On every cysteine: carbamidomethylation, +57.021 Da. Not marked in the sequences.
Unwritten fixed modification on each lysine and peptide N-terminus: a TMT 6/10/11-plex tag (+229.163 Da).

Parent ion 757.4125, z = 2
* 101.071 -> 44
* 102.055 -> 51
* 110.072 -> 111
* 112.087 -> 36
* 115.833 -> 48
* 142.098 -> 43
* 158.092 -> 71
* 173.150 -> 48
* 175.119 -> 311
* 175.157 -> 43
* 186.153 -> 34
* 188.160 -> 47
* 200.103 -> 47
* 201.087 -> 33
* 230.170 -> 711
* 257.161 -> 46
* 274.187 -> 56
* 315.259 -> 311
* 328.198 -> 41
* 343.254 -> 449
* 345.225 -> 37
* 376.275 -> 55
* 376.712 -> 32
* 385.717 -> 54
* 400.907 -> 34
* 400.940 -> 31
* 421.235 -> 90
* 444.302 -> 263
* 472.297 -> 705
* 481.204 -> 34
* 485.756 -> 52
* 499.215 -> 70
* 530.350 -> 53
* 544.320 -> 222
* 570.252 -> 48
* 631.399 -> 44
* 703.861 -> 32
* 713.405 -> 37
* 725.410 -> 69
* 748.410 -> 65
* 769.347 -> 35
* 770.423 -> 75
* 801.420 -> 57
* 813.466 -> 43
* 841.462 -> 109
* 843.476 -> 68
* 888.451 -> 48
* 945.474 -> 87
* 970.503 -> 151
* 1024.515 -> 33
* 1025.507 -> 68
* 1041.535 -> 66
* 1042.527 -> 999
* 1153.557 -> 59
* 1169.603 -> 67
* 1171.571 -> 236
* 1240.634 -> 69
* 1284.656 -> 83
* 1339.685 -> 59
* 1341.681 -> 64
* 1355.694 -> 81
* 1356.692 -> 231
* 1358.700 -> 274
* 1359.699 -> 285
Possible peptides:
1. LEPGSGAEAQAVR - 0.99
Theoretical neutral mass: 1512.8099 Da
Precursor error: +0.4 ppm
Share of listed intensity explained: 73%
Backbone bonds with an ion: 12 of 12
From protein: Filamin-C (Flnc, D3ZHA0)
Position in protein: 1016-1028
Species: Rattus norvegicus
Neutral mass: 1512.810 Da
Order taken from the database: none
Fragment annotation:
y1	175.119
y2	274.187
y3	345.225
y5	544.320
y8	801.420
y9	888.451
y10	945.474
y11	1042.527
y12	1171.571
b1	343.254
b2	472.297
b5	713.405
b6	770.423
b7	841.462
b8	970.503
b9	1041.535
b10	1169.603
b11	1240.634
y1-NH3	158.092
y2-NH3	257.161
y3-NH3	328.198
y11-H2O	1024.515
y11-NH3	1025.507
y12-H2O	1153.557
a1	315.259
a2	444.302
a7	813.466
precursor-H2O^2	748.410
internal AQ	200.103
internal AE	201.087
internal PGSGAE	499.215
Q immonium	101.071
E immonium	102.055
R-NH3 immonium	112.087
tag ion	230.170

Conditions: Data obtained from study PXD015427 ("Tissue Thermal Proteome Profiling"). The sample analysed here came from Rattus norvegicus. Protein cleavage by trypsin. The instrument in this experiment was Q Exactive; ions were fragmented by HCD.